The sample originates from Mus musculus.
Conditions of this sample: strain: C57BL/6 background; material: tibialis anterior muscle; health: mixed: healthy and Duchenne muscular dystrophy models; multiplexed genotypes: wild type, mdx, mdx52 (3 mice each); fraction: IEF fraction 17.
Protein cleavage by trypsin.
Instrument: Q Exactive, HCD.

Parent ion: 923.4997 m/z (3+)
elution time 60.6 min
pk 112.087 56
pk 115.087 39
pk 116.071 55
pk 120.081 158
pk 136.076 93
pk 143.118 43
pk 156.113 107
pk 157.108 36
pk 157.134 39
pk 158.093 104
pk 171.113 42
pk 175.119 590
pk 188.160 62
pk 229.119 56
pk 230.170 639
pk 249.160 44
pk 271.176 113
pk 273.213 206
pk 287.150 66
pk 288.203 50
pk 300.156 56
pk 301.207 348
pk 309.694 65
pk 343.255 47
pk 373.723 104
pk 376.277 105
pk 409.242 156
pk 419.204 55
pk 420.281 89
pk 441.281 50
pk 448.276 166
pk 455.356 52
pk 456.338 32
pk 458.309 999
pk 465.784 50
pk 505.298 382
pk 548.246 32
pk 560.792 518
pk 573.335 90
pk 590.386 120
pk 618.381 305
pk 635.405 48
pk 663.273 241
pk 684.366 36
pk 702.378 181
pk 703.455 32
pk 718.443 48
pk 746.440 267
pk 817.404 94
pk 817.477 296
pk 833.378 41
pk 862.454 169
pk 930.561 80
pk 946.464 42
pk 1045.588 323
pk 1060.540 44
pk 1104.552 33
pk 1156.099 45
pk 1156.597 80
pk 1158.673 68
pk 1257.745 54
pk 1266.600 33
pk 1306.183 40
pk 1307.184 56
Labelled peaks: 112.09 [Imm-R-NH3], 120.08 [Imm-F], 136.08 [Imm-Y], 143.12 [internal GL-CO], 157.11 [y1-H2O], 158.09 [y1-NH3], 171.11 [internal GL], 175.12 [y1], 229.12 [internal ID], 230.17 [whole tag], 271.18 [y2-NH3], 273.21 [a1], 288.20 [y2], 300.16 [internal AID], 301.21 [b1], 419.20 [internal DFR], 420.28 [a2], 441.28 [y4-NH3], 448.28 [b2], 458.31 [y4], 505.30 [b3], 548.25 [internal FRDE], 560.79 [y9^2], 573.34 [y5], 590.39 [a4], 618.38 [b4], 684.37 [y6-H2O], 702.38 [y6], 718.44 [a5], 746.44 [b5], 817.40 [y7], 817.48 [b6], 862.45 [y14^2], 930.56 [b7], 1045.59 [b8], 1156.10 [b18^2], 1156.60 [b18^2 iso1], 1158.67 [b9], 1257.75 [b10]
Candidate: (+229.16)-AFGLQAIDLVYIDFRDEDGLLR
Match probability: 99%
Not ruled out: n/a
Modified residues: a TMT 6/10/11-plex tag on the N-terminus; Calculated mass: 2767.4748 Da; Explained intensity: 81%; Bonds covered: 17 of 21; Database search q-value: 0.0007; Residues whose order the peaks leave open: Y11-D13, F14-R15, G19-L20